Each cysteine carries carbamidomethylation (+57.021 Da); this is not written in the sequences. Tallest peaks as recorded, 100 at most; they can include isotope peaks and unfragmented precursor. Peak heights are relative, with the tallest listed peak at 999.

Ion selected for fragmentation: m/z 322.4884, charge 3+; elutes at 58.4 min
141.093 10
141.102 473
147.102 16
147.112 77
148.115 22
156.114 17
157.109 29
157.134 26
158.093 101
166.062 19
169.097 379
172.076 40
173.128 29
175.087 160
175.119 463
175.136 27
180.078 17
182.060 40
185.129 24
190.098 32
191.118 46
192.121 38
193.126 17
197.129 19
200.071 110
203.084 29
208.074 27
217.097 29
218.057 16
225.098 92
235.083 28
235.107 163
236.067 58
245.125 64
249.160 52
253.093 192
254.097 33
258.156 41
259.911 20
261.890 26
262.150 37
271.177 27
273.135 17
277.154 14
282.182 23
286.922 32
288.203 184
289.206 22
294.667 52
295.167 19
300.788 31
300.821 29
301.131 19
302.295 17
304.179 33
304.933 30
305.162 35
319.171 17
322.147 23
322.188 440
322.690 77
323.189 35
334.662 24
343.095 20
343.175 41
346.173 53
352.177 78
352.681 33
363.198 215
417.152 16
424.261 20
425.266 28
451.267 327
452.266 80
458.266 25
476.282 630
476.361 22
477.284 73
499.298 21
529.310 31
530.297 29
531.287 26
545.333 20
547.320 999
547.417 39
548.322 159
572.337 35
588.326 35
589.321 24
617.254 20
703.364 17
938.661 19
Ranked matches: {"DFDHYIR": "high, 99%"}
Precursor error: +3.2 ppm
Protein match: Kynurenine--oxoglutarate transaminase 1 (Kyat1, Q08415)
Position in protein: 392-398
Observed mass: 964.443 Da
Fragment ions:
mz,ion
175.119,y1
451.267,y3
288.203,y2
235.107,a2
158.093,y1-NH3
452.266,y3 M+1
352.177,y5²⁺
294.667,y4²⁺
343.175,y5-H2O²⁺
588.326,y4
352.681,y5²⁺ M+1
157.109,y1-H2O
271.177,y2-NH3
289.206,y2 M+1
295.167,y4²⁺ M+1

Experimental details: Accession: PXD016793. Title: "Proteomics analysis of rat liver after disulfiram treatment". The sample derives from Rattus norvegicus. Conditions of this sample: strain: Sprague-Dawley; material: liver; treatment: disulfiram; dose: 100 mg/kg body weight; medium: standard diet; time: 12 weeks. The peptides come from proteins digested with trypsin. Precursors were fragmented using HCD; instrument: Q Exactive.